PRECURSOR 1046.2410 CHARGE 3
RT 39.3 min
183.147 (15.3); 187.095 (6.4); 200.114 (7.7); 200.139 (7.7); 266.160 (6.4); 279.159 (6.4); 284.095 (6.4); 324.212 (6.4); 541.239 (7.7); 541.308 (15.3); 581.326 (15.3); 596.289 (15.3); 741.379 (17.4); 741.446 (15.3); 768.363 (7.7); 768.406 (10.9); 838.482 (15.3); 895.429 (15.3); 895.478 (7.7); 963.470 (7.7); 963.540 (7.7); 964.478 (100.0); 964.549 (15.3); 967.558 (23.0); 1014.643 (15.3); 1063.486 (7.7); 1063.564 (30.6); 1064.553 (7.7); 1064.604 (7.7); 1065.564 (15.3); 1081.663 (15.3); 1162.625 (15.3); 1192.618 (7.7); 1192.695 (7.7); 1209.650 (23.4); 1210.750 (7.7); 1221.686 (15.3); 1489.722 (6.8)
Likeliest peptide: NAGDKIAAILLEPIQGEAGIVVPPPDYFTK (60%); else another sequence or form (40%)
Marked peaks: b(8) (741.379), y(8) (964.478), b(10) (967.558), y(9) (1063.564), y(10) (1162.625)

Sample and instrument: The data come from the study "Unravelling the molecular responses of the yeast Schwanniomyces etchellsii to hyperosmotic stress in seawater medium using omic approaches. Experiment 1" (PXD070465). Experimental condition: organism: Schwanniomyces etchellsii; strain: CECT 11406; material: yeast cells. Digestion protease: trypsin. Instrument | TripleTOF 6600+.